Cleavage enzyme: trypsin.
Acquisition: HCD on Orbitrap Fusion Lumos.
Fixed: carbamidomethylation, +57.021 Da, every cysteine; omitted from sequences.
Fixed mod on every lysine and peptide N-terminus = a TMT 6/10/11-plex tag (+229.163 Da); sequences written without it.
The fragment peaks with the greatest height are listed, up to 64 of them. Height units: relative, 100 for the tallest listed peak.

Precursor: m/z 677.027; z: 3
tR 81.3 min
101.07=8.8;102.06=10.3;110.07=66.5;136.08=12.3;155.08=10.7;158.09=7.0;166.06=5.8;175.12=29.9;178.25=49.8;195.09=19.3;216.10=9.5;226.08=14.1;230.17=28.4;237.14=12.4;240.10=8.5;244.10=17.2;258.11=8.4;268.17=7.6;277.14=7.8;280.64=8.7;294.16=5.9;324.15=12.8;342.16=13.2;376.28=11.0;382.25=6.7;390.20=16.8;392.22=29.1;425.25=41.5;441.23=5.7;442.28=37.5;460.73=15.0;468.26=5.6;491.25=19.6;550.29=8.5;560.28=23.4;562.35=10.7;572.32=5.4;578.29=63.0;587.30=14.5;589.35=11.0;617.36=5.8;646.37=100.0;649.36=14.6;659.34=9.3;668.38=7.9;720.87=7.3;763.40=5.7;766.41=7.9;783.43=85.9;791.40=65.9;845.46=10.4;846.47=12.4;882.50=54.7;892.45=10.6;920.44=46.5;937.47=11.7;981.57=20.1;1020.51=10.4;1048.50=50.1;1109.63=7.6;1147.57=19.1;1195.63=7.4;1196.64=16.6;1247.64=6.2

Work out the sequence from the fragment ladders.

The uncharged mass of the precursor at m/z 677.027 (3+) is 2028.059 Da.

The y ions, taken from the C-terminus, build up from water plus a proton (19.018):
y1 175.12: +156.10 = R
y(n) 442.28: +267.16 = residues left unassigned
y(n) 589.35: +147.07 = F
y(n) 646.37: +57.02 = G
y(n) 783.43: +137.06 = H
y(n) 882.50: +99.07 = V
y(n) 981.57: +99.07 = V
y(n) 1109.63: +128.06 = Q
Whole peptide (MH+) minus the last y ion: 919.44 = residues left unassigned

For the b series, read from the N-terminus and start from a proton (1.007):
b1 390.20: +389.19 = C(+57.02) with the terminal +229.16
b2 491.25: +101.05 = T
b3 578.29: +87.04 = S
b5 791.40: +213.11 = possibly G + R, or N + V (order not shown)
b6 920.44: +129.04 = E
b7 1048.50: +128.06 = Q
b8 1147.57: +99.07 = V

Partial sequence: CTS(213.11 Da)EQVVHGF(267.16 Da)R.

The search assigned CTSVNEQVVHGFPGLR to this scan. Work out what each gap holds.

213.11: VN, 213.111 by calculation
267.16: PGL, 267.158 by calculation
Its calculated mass is 2028.041 Da, and the precursor gives 2028.059.

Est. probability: 99%
Fragment assignments: y1 (175.12), y4 (442.28), y5 (589.35), y6 (646.37), y7 (783.43), y7 2+ (392.22), y8 (882.50), y9 (981.57), y10 (1109.63), b1 (390.20), b2 (491.25), b3 (578.29), b5 (791.40), b6 (920.44), b7 (1048.50), b8 (1147.57), b11 2+ (720.87), y1-NH3 (158.09), y4-NH3 (425.25), y5-NH3 (572.32), y7-NH3 (766.41), b3-H2O (560.28), b4-H2O (659.34), a3 (550.29), a5 (763.40), a6 (892.45), a7 (1020.51), int PG (155.08), int HG (195.09), int NE-CO (216.10), int NE-H2O (226.08), int VH (237.14), int EQ-H2O (240.10), int NE (244.10), int EQ (258.11), int PGL (268.17), int VHG (294.16), int HGF (342.16), int VHGF (441.23), immonium Q (101.07), immonium E (102.06), immonium H (110.07), cleaved tag (230.17)